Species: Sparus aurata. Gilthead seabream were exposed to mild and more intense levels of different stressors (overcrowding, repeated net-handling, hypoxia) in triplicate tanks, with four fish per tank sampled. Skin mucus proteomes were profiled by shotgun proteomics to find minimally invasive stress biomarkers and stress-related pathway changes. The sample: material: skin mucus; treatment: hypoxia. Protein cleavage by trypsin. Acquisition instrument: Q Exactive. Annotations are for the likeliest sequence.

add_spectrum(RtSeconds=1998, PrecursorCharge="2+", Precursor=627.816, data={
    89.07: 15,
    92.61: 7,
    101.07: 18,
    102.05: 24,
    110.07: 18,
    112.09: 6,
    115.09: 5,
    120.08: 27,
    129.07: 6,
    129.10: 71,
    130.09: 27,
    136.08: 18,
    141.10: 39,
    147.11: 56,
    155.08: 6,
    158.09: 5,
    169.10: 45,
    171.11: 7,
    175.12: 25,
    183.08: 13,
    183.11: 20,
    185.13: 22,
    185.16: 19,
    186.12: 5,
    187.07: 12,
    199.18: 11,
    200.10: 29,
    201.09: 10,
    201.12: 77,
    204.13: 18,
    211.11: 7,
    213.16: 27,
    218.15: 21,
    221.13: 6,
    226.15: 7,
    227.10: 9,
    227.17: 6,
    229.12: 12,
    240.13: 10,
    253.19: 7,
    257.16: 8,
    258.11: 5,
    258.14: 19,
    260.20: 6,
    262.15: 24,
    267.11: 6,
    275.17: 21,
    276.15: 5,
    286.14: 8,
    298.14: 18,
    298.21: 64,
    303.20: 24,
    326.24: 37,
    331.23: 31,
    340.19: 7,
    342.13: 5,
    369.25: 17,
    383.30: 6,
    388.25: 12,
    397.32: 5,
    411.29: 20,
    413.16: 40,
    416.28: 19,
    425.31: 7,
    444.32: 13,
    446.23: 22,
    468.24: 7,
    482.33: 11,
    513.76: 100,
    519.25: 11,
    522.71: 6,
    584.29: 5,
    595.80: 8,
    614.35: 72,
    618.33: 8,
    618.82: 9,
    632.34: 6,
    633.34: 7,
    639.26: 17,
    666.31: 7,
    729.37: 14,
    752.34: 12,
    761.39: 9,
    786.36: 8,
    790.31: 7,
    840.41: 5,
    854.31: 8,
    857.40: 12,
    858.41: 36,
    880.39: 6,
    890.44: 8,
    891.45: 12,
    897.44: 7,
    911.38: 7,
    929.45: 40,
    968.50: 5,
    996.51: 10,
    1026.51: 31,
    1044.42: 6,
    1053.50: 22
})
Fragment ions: 147.11 -> y(1)+; 275.17 -> y(2)+; 388.25 -> y(3)+; 614.35 -> y(5)+; 729.37 -> y(6)+; 858.41 -> y(7)+; 929.45 -> y(8)+; 1026.51 -> y(9)+; 513.76 -> y(9)++; 229.12 -> b(2)+; 129.10 -> y(1)-H2O+; 130.09 -> y(1)-NH3+; 257.16 -> y(2)-H2O+; 258.14 -> y(2)-NH3+; 840.41 -> y(7)-H2O+; 211.11 -> b(2)-H2O+; 102.05 -> a(1)+; 201.12 -> a(2)+; 298.14 -> internal PAE; 340.19 -> internal PEI; 342.13 -> internal EDP; 413.16 -> internal PAED; 468.24 -> internal PEIQ; 639.26 -> internal PAEDPE; 101.07 -> immonium Q
Sequence: EVPAEDPEIQK (firm, 99%)
PTMs: none; Monoisotopic mass: 1253.6139 Da; Matched intensity: 42%; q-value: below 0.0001; Protein's organism: Sparus aurata; Precursor neutral mass: 1253.617 Da